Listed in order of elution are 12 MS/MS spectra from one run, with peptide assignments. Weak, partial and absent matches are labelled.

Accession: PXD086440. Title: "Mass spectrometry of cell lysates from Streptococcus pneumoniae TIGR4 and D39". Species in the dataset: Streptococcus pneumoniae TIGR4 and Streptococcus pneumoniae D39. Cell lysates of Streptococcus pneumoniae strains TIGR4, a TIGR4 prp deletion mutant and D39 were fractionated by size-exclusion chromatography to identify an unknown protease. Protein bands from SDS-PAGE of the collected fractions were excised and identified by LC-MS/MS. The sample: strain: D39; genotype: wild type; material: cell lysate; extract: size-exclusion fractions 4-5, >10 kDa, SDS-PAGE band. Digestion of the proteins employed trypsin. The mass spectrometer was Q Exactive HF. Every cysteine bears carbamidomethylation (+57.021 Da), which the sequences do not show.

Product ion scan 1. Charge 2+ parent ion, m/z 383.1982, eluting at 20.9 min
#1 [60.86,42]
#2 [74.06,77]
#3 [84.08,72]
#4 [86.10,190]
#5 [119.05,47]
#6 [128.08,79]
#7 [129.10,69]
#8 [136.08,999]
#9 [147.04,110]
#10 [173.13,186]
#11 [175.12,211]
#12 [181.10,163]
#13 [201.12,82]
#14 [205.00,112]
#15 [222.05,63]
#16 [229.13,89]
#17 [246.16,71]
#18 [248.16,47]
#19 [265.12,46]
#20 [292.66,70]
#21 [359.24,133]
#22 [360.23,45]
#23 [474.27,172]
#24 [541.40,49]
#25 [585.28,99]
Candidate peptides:
1. FGSDLAR [more likely than not]
Neutral mass: 764.382 Da
Fragment ions: y(1) +R at 175.12; y(2) +A at 246.16; y(3) +L at 359.24; y(4) +D at 474.27; y(2)-NH3 at 229.13; Imm-L/I at 86.10

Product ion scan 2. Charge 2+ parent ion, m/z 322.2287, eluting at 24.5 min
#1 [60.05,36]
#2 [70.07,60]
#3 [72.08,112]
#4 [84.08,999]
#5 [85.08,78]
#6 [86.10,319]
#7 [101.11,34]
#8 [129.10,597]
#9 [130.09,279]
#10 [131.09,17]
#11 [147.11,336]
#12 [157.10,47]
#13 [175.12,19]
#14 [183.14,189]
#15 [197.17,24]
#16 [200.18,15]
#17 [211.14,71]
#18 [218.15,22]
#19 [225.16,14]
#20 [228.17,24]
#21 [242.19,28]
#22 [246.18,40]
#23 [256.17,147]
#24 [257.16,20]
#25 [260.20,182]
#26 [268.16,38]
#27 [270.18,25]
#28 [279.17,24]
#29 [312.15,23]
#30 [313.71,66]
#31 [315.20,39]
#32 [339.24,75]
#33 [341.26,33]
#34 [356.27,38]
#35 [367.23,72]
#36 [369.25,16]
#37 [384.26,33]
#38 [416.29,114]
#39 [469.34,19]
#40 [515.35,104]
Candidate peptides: unidentified
Neutral mass: 642.443 Da

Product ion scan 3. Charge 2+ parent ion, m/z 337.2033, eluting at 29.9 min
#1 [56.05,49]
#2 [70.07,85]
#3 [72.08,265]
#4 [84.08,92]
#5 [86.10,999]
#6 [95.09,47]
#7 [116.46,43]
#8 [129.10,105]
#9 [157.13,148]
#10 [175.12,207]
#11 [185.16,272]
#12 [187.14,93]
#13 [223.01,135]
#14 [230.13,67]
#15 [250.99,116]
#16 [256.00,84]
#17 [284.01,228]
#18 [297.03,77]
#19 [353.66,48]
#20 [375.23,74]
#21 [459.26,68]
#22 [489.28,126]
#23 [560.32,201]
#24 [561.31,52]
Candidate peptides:
1. LAGASVR [more likely than not]
Neutral mass: 672.392 Da
Fragment ions: y(1) +R at 175.12; y(5) at 489.28; y(6) +A at 560.32; a(2) at 157.13; Imm-V at 72.08; Imm-L/I at 86.10

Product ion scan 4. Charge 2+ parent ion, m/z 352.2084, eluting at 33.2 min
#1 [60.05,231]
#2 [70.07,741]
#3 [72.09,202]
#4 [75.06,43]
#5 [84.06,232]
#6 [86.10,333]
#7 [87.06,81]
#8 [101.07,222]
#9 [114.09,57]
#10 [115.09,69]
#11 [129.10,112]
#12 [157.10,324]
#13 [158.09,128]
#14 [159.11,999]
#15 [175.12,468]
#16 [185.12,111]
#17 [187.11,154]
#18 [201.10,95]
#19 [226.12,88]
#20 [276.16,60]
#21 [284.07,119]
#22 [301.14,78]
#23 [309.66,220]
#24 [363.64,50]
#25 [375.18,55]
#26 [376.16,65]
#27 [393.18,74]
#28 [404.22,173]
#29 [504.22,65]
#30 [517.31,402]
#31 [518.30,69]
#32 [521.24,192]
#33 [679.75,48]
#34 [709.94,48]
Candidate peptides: none found
Neutral mass: 702.402 Da

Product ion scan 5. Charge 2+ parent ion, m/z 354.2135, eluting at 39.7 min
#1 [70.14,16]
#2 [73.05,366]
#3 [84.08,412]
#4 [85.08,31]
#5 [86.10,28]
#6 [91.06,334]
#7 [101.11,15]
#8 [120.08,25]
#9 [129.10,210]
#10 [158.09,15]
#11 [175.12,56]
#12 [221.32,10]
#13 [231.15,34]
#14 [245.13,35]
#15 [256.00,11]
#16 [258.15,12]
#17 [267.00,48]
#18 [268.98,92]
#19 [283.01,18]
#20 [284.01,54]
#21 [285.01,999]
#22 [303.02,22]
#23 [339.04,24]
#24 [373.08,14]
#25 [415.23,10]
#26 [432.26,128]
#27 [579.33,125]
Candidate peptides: no peptide assigned
Neutral mass: 706.412 Da

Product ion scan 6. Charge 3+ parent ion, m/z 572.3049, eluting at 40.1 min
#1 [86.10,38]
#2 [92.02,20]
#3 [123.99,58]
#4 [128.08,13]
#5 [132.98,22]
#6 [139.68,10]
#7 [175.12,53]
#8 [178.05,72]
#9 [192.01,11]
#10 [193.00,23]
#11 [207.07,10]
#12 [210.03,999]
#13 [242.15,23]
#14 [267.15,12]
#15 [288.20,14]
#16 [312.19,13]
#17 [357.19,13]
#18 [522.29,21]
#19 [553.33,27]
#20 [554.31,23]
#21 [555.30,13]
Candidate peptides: no reliable match
Neutral mass: 1713.893 Da

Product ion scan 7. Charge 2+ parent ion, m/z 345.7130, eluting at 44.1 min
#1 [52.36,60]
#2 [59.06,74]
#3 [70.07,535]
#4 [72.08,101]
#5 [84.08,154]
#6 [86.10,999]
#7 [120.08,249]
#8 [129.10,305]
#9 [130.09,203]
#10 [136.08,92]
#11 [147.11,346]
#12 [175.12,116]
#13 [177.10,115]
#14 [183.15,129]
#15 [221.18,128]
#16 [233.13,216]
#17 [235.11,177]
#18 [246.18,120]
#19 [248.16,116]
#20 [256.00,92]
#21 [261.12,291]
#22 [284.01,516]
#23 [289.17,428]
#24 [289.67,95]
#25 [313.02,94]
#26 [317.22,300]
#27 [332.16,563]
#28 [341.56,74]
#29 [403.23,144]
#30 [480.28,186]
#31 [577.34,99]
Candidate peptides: none found
Neutral mass: 689.411 Da

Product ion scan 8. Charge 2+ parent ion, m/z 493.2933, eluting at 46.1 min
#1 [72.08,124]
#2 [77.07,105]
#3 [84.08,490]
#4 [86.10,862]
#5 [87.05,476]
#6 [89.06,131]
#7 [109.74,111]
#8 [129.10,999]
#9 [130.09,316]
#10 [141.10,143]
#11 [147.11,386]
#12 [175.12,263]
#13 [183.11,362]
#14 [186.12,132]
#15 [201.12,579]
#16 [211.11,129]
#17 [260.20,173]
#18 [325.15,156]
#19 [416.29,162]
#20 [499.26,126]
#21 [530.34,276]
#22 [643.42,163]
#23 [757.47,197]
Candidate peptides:
1. EVNLNIKR [highly likely]
Modified residues: none
Share of listed intensity explained: 50%
Neutral mass: 984.572 Da
Fragment ions: y(1) +R at 175.12; y(3) +IK at 416.29; y(4) +N at 530.34; y(5) +L at 643.42; y(6) +N at 757.47; b(2)-H2O at 211.11; b(3)-H2O at 325.15; a(2) at 201.12; Imm-V at 72.08; Imm-K-NH3 at 84.08; Imm-L/I at 86.10

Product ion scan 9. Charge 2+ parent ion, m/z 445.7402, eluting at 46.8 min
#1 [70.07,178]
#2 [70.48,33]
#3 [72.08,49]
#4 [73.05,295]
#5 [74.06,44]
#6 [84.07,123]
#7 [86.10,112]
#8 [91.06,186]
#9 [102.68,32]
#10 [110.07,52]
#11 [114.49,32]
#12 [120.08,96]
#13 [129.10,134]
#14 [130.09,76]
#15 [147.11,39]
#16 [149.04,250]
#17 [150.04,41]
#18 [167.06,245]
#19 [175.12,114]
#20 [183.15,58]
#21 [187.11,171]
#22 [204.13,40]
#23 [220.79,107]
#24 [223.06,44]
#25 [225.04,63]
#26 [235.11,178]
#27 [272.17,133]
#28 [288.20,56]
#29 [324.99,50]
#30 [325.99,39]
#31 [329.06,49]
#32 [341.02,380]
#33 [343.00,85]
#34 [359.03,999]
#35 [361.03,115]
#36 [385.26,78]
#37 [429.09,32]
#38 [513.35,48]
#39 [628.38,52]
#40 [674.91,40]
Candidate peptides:
1. DFDKIPR [highly likely]
Modified residues: none
Share of listed intensity explained: 20%
From protein: Peptidase M24 family protein (SPD_0177, A0A0H2ZP73)
Location: 263-269
Neutral mass: 889.466 Da
Fragment ions: y(1) +R at 175.12; y(2) +P at 272.17; y(3) +I at 385.26; y(4) +K at 513.35; y(5) +D at 628.38; a(2) at 235.11; Imm-P at 70.07; Imm-L/I at 86.10; Imm-F at 120.08

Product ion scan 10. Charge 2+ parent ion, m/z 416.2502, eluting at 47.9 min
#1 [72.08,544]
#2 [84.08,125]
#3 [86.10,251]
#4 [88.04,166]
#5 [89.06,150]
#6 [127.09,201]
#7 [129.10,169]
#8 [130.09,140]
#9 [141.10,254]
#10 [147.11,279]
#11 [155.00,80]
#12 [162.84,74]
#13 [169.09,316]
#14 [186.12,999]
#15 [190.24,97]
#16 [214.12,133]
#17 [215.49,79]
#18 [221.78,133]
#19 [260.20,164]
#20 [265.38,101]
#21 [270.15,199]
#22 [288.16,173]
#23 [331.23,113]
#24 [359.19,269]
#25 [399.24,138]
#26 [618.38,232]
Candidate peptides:
1. NVSSLALK [more likely than not]
Neutral mass: 830.486 Da
Fragment ions: y(1) +K at 147.11; y(2) +L at 260.20; y(3) +A at 331.23; y(6) +SSL at 618.38; b(2) +NV at 214.12; y(1)-H2O at 129.10; y(1)-NH3 at 130.09; a(2) at 186.12; int SSL-H2O at 270.15; int SSL at 288.16; int SSLA at 359.19; Imm-V at 72.08; Imm-K-NH3 at 84.08; Imm-L/I at 86.10

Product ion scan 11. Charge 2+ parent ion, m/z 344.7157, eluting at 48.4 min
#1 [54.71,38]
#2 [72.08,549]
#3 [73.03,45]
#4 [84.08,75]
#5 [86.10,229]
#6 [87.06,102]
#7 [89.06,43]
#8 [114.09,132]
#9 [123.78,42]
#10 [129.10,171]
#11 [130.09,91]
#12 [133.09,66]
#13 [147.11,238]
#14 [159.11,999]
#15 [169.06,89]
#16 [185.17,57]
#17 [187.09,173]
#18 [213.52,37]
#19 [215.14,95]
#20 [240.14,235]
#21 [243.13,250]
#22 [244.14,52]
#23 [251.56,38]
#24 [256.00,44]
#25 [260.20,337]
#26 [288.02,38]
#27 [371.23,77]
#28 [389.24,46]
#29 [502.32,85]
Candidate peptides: unknown
Neutral mass: 687.417 Da

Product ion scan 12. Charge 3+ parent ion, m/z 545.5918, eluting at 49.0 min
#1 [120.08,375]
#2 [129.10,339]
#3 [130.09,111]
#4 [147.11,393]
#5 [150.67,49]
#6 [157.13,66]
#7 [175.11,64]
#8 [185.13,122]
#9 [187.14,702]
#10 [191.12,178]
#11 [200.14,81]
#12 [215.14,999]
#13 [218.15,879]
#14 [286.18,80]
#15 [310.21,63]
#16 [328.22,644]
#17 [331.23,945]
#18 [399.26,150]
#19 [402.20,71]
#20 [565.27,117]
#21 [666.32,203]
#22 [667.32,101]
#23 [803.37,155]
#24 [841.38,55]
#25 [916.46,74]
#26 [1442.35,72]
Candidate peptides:
1. AFQEGADIHTSTAMR [highly likely]
Modified residues: none
Share of listed intensity explained: 17%
From protein: DNA polymerase I (polA, P59199)
Location: 674-688
Neutral mass: 1633.754 Da
Fragment ions: y(5) at 565.27; y(6) +T at 666.32; y(7) +H at 803.37; y(7)^2 at 402.20; y(8) +I at 916.46; a(2) at 191.12; Imm-F at 120.08